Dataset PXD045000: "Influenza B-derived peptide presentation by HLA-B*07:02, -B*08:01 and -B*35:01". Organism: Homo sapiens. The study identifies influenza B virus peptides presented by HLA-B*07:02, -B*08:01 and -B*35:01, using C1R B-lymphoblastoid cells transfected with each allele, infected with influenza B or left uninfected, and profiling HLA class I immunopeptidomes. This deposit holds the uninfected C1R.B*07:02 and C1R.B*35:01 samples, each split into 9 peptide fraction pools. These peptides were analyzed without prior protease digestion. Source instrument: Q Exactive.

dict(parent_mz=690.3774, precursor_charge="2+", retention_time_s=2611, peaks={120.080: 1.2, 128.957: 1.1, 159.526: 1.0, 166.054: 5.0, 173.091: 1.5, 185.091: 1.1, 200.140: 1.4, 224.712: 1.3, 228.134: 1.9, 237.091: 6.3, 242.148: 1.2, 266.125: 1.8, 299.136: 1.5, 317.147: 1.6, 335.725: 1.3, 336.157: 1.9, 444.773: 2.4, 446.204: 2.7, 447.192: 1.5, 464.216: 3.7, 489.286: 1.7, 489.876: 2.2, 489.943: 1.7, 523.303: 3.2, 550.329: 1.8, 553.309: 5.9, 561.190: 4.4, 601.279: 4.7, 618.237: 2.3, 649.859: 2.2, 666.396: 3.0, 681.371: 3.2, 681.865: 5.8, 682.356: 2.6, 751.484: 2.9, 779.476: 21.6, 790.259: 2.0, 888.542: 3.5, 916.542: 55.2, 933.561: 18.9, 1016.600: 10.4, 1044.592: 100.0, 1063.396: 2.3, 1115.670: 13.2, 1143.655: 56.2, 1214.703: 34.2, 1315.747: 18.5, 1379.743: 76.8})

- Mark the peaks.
  166.054: y1 | 173.091: y2-CH4SO | 200.140: QV-CO internal | 228.134: QV internal | 237.091: y2 | 266.125: HQ internal | 336.157: y3 | 446.204: y4-H2O | 447.192: y4-NH3 | 464.216: y4 | 553.309: b5 | 601.279: y5 | 666.396: b6 | 681.371: precursor-H2O++ | 681.865: precursor-NH3++ | 751.484: a7 | 779.476: b7 | 888.542: a8 | 916.542: b8 | 1016.600: a9 | 1044.592: b9 | 1115.670: a10 | 1143.655: b10 | 1214.703: b11 | 1379.743: precursor

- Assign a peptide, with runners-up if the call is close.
  APRLDILHQVAM[Oxidation]
Probability: 99%